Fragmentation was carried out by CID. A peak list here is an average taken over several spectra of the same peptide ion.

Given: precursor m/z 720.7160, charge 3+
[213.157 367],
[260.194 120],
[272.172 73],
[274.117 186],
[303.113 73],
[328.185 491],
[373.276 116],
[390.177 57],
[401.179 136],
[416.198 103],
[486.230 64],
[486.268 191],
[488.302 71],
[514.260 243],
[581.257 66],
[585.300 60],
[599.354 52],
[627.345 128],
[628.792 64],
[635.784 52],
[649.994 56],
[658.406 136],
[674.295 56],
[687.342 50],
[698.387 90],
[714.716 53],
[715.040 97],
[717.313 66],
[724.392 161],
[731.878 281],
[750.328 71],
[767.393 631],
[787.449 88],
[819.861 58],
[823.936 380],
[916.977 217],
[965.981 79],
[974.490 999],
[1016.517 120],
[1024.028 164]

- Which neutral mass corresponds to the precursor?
  Multiplying (m/z − 1.00728) by 3 gives a neutral mass of 2159.126 Da.

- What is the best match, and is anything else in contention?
  IVDWLAGNFKNDEGIDLLK
Confidence: 0.99

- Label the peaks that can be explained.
  213.157,b2
260.194,y2
328.185,b3
373.276,y3
390.177,AGNF internal
401.179,VDW internal
486.230,DWLA internal
486.268,a4
488.302,y4
514.260,b4
599.354,a5
627.345,b5
649.994,y17^3+
658.406,y6
687.342,b12^2+
698.387,b6
714.716,prec-H2O^3+
715.040,prec-NH3^3+
731.878,y13^2+
767.393,y14^2+
787.449,y7
823.936,y15^2+
916.977,y16^2+
965.981,y17-NH3^2+
974.490,y17^2+
1016.517,b9
1024.028,y18^2+